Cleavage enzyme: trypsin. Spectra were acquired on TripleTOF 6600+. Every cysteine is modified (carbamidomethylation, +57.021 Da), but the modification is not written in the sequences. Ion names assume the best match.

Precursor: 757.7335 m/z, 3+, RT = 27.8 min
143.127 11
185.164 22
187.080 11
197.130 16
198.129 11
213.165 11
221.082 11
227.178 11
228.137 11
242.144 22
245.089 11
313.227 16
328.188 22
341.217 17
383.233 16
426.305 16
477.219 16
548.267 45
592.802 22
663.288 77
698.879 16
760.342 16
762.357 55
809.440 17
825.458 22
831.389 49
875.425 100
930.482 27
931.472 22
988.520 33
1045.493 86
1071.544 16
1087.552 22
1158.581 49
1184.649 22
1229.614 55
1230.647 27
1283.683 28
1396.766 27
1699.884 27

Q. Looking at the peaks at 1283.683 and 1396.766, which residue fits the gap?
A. Observed difference: 113.083. Matching residue: leucine or isoleucine (L/I). Residue mass: 113.084.

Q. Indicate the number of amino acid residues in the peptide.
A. Its length is 21 residues.

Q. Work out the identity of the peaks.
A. y4 477.219 | y5 548.267 | y6 663.288 | y7 762.357 | y8 875.425 | y9 988.520 | y11 1184.649 | y16 1699.884 | b3 328.188 | b10 1087.552 | b11(2+) 592.802 | b12 1283.683 | b13 1396.766 | b13(2+) 698.879 | a2 185.164 | internal-PV 197.130

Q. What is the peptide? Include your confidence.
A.
1) VLDMISNAKDPVILVDACAAR	99%

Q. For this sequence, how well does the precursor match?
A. Theoretical m/z = 757.7327, thus error = +1.1 ppm.